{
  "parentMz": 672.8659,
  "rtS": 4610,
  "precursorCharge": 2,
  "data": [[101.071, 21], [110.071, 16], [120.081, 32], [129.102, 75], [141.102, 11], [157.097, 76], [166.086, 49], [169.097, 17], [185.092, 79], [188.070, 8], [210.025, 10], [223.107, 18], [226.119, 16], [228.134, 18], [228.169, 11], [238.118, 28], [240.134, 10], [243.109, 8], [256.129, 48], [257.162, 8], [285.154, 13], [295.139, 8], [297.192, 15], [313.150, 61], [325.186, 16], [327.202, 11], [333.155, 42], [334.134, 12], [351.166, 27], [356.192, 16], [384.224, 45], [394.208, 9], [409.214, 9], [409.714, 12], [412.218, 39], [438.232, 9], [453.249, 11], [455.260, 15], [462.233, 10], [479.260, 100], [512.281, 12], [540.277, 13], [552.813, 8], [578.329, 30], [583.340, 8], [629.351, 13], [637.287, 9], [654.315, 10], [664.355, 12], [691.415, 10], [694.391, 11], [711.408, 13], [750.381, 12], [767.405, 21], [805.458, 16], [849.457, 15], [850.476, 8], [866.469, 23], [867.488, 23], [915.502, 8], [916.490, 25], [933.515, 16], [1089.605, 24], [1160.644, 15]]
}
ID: SPAGVQNLVKQGF
Reliability: 0.99
Theoretical neutral mass: 1343.7197 Da | Precursor error: -1.9 ppm | Intensity explained: 81% | Bond coverage: 12 of 12 | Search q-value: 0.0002 | Source protein: NAD(P) transhydrogenase, mitochondrial (NNT, Q13423) | Protein positions: 75-87 | Species: Homo sapiens | Residues the ladder does not order: none
Labelled peaks: 166.086 -> y(1), 223.107 -> y(2), 351.166 -> y(3), 479.260 -> y(4), 578.329 -> y(5), 691.415 -> y(6), 805.458 -> y(7), 933.515 -> y(8), 1089.605 -> y(10), 1160.644 -> y(11), 629.351 -> y(12)²⁺, 185.092 -> b(2), 256.129 -> b(3), 313.150 -> b(4), 412.218 -> b(5), 540.277 -> b(6), 654.315 -> b(7), 767.405 -> b(8), 866.469 -> b(9), 333.155 -> y(3)-H2O, 462.233 -> y(4)-NH3, 916.490 -> y(8)-NH3, 238.118 -> b(3)-H2O, 295.139 -> b(4)-H2O, 394.208 -> b(5)-H2O, 637.287 -> b(7)-NH3, 750.381 -> b(8)-NH3, 552.813 -> b(11)-H2O²⁺, 157.097 -> a(2), 228.134 -> a(3), 285.154 -> a(4), 384.224 -> a(5), 512.281 -> a(6), 664.355 -> precursor-NH3²⁺, 141.102 -> int. PA-CO, 169.097 -> int. PA, 226.119 -> int. PAG, 228.169 -> int. VK, 243.109 -> int. QN, 257.162 -> int. KQ, 325.186 -> int. PAGV, 327.202 -> int. NLV, 356.192 -> int. QNL, 453.249 -> int. PAGVQ, 455.260 -> int. VQNL, 101.071 -> imm Q, 120.081 -> imm F

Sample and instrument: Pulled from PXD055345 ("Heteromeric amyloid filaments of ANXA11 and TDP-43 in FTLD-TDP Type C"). Biological source: Homo sapiens. Conditions of this sample: material: prefrontal cortex, sarkosyl-insoluble filament extract; clinical group: FTLD-TDP type C; extract: sarkosyl-insoluble, chymotrypsin digest; fraction: 1. For digestion, chymotrypsin was used. Spectra were recorded on Q Exactive Plus using HCD fragmentation.